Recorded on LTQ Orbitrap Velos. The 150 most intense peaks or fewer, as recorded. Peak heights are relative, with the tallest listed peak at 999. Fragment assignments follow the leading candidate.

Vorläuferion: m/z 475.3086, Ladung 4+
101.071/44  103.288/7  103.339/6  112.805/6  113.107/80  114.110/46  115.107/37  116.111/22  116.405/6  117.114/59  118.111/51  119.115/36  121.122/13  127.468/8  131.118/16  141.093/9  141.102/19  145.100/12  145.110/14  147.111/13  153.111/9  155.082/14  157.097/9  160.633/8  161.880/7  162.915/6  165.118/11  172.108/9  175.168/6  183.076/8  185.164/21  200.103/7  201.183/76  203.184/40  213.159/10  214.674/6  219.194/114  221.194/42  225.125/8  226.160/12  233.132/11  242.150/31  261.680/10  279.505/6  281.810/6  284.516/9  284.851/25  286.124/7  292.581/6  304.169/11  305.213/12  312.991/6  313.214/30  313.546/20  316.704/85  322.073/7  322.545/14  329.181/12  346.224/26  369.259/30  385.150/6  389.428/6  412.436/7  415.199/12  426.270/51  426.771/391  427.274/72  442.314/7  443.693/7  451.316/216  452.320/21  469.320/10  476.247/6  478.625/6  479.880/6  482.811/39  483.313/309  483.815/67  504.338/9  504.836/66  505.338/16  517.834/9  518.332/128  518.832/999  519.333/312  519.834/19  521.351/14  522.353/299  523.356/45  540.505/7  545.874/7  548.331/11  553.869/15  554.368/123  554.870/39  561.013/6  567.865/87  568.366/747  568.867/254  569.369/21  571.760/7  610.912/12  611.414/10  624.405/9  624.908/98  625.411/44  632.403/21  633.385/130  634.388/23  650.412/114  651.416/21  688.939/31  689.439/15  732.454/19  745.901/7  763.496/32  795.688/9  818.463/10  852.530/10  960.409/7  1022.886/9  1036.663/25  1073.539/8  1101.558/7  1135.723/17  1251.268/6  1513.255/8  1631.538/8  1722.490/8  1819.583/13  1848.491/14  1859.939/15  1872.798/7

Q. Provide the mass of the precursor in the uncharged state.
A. From (m/z − 1.00728) × 4 we get 1897.205 Da.

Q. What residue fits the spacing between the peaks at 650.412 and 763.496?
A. They sit 113.084 apart, and that matches leucine or isoleucine (L/I) (residue mass 113.084).

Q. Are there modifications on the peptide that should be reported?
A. Yes; an iTRAQ 8-plex tag on the N-terminus, an iTRAQ 8-plex tag on K1 and an iTRAQ 8-plex tag on K9.

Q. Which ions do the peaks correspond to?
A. 451.316 y1, 226.160 y1²⁺, 522.353 y2, 261.680 y2²⁺, 650.412 y3, 763.496 y4, 369.259 b1²⁺, 852.530 b2, 426.771 b2²⁺, 483.313 b3²⁺, 1036.663 b4, 518.832 b4²⁺, 1135.723 b5, 568.366 b5²⁺, 624.908 b6²⁺, 688.939 b7²⁺, 504.338 y2-H2O, 632.403 y3-H2O, 633.385 y3-NH3, 172.108 QA-CO internal, 185.164 VI-CO internal, 200.103 QA internal, 213.159 VI internal, 242.150 IQ internal, 101.071 Imm-Q, 305.213 tag ion, 113.107 tag reporter, 114.110 tag reporter, 115.107 tag reporter, 116.111 tag reporter, 117.114 tag reporter, 118.111 tag reporter, 119.115 tag reporter, 121.122 tag reporter, 427.274 b2²⁺+i, 452.320 y1+i, 483.815 b3²⁺+i, 519.333 b4²⁺+i, 519.834 b4²⁺+2i, 523.356 y2+i, 568.867 b5²⁺+i, 569.369 b5²⁺+2i, 625.411 b6²⁺+i, 634.388 y3-NH3+i, 651.416 y3+i, 689.439 b7²⁺+i

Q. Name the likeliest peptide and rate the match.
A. {"(+304.21)-K(+304.21)DIAVIQAK(+304.21)": 0.99}

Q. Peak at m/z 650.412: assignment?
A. At m/z 650.412: y3, corresponding to the last 3 residues (QAK), charge 1+.

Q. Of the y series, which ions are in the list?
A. y1, y2, y3 and y4.

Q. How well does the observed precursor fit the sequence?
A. By calculation the m/z is 475.3105, which means an error of -4.0 ppm.

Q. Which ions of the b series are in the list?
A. b1, b2, b3, b4, b5, b6 and b7.